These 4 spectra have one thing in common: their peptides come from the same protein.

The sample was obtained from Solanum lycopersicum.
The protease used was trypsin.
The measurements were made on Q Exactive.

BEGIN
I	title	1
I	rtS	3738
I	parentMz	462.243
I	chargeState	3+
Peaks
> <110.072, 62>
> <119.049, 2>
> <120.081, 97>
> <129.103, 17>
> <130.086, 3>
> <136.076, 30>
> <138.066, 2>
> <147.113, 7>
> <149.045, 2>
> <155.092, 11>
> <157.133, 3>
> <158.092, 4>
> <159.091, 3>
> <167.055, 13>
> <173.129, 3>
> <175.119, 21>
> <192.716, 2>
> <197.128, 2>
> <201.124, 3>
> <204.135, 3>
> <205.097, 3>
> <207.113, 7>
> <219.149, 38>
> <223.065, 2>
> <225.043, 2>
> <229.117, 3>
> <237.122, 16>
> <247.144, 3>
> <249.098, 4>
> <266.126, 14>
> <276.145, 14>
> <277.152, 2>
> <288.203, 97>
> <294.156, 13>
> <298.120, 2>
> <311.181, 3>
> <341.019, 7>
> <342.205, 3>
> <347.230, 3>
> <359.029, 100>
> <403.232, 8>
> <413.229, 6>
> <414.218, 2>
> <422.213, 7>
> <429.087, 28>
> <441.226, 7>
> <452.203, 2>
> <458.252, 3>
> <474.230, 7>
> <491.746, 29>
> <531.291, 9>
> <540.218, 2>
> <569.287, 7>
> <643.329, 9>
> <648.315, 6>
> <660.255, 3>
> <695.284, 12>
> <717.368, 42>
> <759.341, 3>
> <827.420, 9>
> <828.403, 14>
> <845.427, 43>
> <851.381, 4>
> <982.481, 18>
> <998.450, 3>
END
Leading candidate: VFGVHQWQDLR
P(correct): 99%
Ions assigned: 175.119 (y1), 288.203 (y2), 531.291 (y4), 717.368 (y5), 845.427 (y6), 643.329 (y10++), 247.144 (b2), 403.232 (b4), 982.481 (b8), 491.746 (b8++), 158.092 (y1-NH3), 827.420 (y6-H2O), 828.403 (y6-NH3), 414.218 (y6-H2O++), 219.149 (a2), 201.124 (internal DL-CO), 205.097 (internal FG), 229.117 (internal DL), 266.126 (internal HQ), 294.156 (internal GVH), 422.213 (internal GVHQ), 441.226 (internal FGVH), 452.203 (internal HQW), 110.072 (H immonium), 120.081 (F immonium), 159.091 (W immonium)

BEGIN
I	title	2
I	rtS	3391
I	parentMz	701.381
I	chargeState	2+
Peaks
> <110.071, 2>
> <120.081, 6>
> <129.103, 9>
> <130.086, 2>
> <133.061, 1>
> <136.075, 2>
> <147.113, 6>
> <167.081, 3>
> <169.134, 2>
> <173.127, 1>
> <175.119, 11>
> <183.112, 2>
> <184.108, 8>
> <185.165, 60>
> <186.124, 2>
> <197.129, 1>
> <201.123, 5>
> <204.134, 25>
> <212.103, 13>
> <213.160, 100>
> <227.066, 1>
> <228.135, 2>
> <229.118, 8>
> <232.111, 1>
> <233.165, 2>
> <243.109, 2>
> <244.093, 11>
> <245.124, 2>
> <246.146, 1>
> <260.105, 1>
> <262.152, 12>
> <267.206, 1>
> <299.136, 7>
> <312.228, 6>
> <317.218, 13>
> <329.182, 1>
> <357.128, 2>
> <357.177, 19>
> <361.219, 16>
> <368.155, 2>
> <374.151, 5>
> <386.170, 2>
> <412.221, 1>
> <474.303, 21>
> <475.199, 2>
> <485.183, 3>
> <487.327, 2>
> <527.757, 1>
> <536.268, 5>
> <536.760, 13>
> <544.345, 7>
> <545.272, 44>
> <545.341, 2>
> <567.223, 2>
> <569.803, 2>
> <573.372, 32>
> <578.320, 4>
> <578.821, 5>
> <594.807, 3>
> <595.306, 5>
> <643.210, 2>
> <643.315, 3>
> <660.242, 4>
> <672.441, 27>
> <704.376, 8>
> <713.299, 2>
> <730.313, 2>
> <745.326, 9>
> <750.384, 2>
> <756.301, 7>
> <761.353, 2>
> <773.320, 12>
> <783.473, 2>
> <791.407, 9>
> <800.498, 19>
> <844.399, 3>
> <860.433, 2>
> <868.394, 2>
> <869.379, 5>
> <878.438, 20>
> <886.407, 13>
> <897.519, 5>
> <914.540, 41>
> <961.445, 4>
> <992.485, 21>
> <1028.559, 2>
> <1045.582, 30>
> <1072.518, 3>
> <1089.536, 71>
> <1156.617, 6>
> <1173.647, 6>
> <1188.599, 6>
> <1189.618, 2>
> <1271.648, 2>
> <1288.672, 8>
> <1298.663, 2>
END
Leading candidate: IDQMNQVVIVSR
P(correct): 99%
Ions assigned: 175.119 (y1), 262.152 (y2), 361.219 (y3), 474.303 (y4), 573.372 (y5), 672.441 (y6), 800.498 (y7), 914.540 (y8), 1045.582 (y9), 1173.647 (y10), 1288.672 (y11), 229.118 (b2), 357.177 (b3), 730.313 (b6), 245.124 (y2-NH3), 783.473 (y7-NH3), 897.519 (y8-NH3), 1028.559 (y9-NH3), 1156.617 (y10-NH3), 578.320 (y10-H2O++), 1271.648 (y11-NH3), 713.299 (b6-NH3), 201.123 (a2), 329.182 (a3), 312.228 (internal VVI), 374.151 (internal QMN), 578.821 (y10-H2O++ isotope)

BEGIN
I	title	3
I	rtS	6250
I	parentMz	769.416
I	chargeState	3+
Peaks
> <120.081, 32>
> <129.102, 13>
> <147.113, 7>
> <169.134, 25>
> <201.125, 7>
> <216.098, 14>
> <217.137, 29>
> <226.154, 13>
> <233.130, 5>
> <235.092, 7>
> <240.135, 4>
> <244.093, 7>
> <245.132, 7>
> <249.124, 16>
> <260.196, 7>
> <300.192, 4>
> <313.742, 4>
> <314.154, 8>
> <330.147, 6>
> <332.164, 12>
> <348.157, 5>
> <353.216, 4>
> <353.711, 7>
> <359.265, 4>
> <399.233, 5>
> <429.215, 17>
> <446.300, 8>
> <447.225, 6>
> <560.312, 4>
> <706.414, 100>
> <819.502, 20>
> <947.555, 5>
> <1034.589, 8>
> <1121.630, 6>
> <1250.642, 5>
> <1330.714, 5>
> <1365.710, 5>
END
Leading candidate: LMSLVDLGLNESSQIPYSVIK
P(correct): 99%
Ions assigned: 147.113 (y1), 260.196 (y2), 359.265 (y3), 446.300 (y4), 706.414 (y6), 353.711 (y6++), 819.502 (y7), 947.555 (y8), 1034.589 (y9), 1121.630 (y10), 245.132 (b2), 332.164 (b3), 129.102 (y1-H2O), 314.154 (b3-H2O), 217.137 (a2), 201.125 (internal SL), 216.098 (internal SQ), 244.093 (internal NE), 300.192 (internal SLV), 330.147 (internal PYS-H2O), 348.157 (internal PYS), 447.225 (internal PYSV)

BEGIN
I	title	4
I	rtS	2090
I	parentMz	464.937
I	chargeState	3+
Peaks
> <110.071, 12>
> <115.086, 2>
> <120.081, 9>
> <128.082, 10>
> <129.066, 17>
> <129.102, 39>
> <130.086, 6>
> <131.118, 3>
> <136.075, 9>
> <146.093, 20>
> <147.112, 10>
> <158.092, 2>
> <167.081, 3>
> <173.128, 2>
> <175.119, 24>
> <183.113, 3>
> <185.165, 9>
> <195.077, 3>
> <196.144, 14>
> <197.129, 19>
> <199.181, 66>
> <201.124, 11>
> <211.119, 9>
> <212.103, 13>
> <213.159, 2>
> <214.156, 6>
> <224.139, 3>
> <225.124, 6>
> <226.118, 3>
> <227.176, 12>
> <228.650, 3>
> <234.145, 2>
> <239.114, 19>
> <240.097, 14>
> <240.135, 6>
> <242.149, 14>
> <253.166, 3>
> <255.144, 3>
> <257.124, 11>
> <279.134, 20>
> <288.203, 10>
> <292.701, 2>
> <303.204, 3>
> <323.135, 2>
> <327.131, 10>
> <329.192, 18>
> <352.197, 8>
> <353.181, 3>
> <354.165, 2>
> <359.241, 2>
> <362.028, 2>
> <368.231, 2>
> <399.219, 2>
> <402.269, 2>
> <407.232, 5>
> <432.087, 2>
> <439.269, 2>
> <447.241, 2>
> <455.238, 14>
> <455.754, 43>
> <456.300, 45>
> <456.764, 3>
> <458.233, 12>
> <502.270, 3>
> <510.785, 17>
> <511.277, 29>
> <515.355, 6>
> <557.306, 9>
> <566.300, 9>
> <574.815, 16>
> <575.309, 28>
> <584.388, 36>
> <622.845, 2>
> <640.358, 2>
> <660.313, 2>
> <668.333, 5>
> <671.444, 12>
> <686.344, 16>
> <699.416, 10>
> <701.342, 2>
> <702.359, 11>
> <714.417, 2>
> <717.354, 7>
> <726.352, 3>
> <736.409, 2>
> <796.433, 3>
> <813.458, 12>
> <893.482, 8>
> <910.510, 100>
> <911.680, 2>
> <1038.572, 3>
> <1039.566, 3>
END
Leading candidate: IIQQPNDKPALR
P(correct): 99%
Ions assigned: 175.119 (y1), 288.203 (y2), 359.241 (y3), 228.650 (y4++), 584.388 (y5), 292.701 (y5++), 699.416 (y6), 813.458 (y7), 407.232 (y7++), 910.510 (y8), 455.754 (y8++), 1038.572 (y9), 640.358 (y11++), 227.176 (b2), 158.092 (y1-NH3), 439.269 (y4-NH3), 796.433 (y7-NH3), 893.482 (y8-NH3), 447.241 (y8-NH3++), 510.785 (y9-H2O++), 511.277 (y9-NH3++), 574.815 (y10-H2O++), 575.309 (y10-NH3++), 199.181 (a2), 212.103 (internal PN), 214.156 (internal IQ-CO), 226.118 (internal QP), 242.149 (internal IQ), 257.124 (internal QQ), 327.131 (internal PND)

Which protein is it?
Eukaryotic translation initiation factor 3 subunit M (LOC101255548, A0A3Q7F9C8).

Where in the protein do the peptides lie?
IIQQPNDKPALR (107-118), LMSLVDLGLNESSQIPYSVIK (301-321), IDQMNQVVIVSR (348-359), VFGVHQWQDLR (364-374).

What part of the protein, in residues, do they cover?
The peptides cover 56 of the 410 residues, i.e. 14%.